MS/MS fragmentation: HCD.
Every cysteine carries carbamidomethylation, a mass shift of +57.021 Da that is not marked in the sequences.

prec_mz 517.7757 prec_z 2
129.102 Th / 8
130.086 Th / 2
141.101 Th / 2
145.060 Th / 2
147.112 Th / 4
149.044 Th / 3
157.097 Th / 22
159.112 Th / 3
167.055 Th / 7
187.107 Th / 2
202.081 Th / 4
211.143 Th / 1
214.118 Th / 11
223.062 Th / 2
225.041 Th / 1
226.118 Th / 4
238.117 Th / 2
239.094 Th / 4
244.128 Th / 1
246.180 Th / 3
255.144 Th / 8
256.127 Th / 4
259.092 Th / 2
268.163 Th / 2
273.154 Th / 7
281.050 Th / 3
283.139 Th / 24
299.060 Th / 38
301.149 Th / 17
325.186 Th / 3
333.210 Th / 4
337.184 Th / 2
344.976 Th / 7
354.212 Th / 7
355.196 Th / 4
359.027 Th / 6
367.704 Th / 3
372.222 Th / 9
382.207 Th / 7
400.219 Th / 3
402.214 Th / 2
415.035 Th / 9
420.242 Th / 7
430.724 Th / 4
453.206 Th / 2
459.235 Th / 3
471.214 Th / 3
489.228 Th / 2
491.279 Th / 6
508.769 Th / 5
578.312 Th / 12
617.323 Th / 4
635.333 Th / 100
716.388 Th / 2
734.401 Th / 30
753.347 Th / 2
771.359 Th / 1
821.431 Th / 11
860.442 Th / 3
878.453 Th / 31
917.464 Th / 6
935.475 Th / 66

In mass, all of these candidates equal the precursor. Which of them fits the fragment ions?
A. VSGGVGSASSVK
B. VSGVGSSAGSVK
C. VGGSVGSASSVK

Option C. Count the b and y ions that match: 14 for A, 8 for B and 16 for C.

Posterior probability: 0.99
Ion assignments: 129.102 (a(2)) | 130.086 (y(1)-NH3) | 145.060 (internal-GS) | 147.112 (y(1)) | 157.097 (b(2)) | 159.112 (internal-SV-CO) | 187.107 (internal-SV) | 202.081 (internal-GGS) | 214.118 (b(3)) | 226.118 (internal-GSV-H2O) | 244.128 (internal-GSV) | 246.180 (y(2)) | 273.154 (a(4)) | 283.139 (b(4)-H2O) | 301.149 (b(4)) | 333.210 (y(3)) | 367.704 (y(8)++) | 372.222 (a(5)) | 382.207 (b(5)-H2O) | 400.219 (b(5)) | 402.214 (y(9)-H2O++) | 420.242 (y(4)) | 430.724 (y(10)-H2O++) | 459.235 (y(11)-H2O++) | 491.279 (y(5)) | 508.769 (precursor-H2O++) | 578.312 (y(6)) | 617.323 (y(7)-H2O) | 635.333 (y(7)) | 716.388 (y(8)-H2O) | 734.401 (y(8)) | 771.359 (b(10)-H2O) | 821.431 (y(9)) | 860.442 (y(10)-H2O) | 878.453 (y(10)) | 917.464 (y(11)-H2O) | 935.475 (y(11))